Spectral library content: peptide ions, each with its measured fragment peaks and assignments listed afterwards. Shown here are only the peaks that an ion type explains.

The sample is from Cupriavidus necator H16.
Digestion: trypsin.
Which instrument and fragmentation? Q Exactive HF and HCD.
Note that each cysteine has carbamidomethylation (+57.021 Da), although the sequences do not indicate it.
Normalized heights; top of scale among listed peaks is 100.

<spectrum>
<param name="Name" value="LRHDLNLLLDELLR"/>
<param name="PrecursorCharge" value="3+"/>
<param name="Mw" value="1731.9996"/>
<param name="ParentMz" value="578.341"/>
<masses>175.119 199.181 200.140 201.123 227.176 228.135 229.118 261.643 288.203 318.185 342.202 358.161 375.207 401.287 423.235 431.749 488.291 522.279 530.330 635.363 645.357 749.406 758.441 834.495 862.490 871.525 975.574 984.609 1098.653</masses>
<heights>12 8 4 4 4 4 5 10 4 8 4 4 85 9 5 59 10 16 27 9 64 46 100 12 30 40 12 7 4</heights>
<label>"y1" "int. LL-CO" "int. LN-CO" "int. DL-CO" "int. LL" "int. LN" "int. DL" "b4++" "y2" "b5++" "int. LLD" "int. LDE" "b6++" "y3" "b7-NH3++" "b7++" "b8++" "b4" "y4" "b5" "y5" "b6" "y6" "a7" "b7" "y7" "b8" "y8" "y9"</label>
</spectrum>
Confidence in the match: 99%